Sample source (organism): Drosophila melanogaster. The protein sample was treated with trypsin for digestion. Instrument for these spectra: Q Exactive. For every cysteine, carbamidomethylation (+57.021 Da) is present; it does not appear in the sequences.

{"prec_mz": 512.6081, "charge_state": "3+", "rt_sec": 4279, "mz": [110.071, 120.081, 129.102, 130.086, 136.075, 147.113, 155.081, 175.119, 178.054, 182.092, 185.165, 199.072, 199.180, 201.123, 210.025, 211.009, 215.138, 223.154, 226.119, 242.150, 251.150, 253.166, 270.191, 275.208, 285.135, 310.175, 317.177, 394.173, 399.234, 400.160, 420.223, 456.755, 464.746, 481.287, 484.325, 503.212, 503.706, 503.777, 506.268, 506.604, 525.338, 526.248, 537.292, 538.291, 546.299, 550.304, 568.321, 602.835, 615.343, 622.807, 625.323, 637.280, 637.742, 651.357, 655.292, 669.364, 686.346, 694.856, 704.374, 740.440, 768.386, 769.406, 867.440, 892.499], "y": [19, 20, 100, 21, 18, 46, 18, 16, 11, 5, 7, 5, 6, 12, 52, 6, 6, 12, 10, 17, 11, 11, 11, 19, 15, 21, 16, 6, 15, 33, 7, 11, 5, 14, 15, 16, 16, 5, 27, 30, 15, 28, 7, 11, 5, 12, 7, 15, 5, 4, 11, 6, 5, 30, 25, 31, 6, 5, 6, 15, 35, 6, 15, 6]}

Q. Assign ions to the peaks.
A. 147.113 y1; 310.175 y2; 526.248 y4; 655.292 y5; 867.440 y7; 270.191 b2; 481.287 b4; 568.321 b5; 669.364 b6; 129.102 y1-H2O; 130.086 y1-NH3; 637.280 y5-H2O; 253.166 b2-NH3; 175.119 b3-H2O 2+; 550.304 b5-H2O; 651.357 b6-H2O; 686.346 b12-H2O 2+; 506.604 p-H2O 3+; 136.075 Imm-Y

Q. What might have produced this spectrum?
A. LRPNSTVIESEYK (0.99)

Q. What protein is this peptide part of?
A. Mitochondrial ribosomal protein L48, isoform A (mRpL48, Q9VQ35), residues 95 to 107.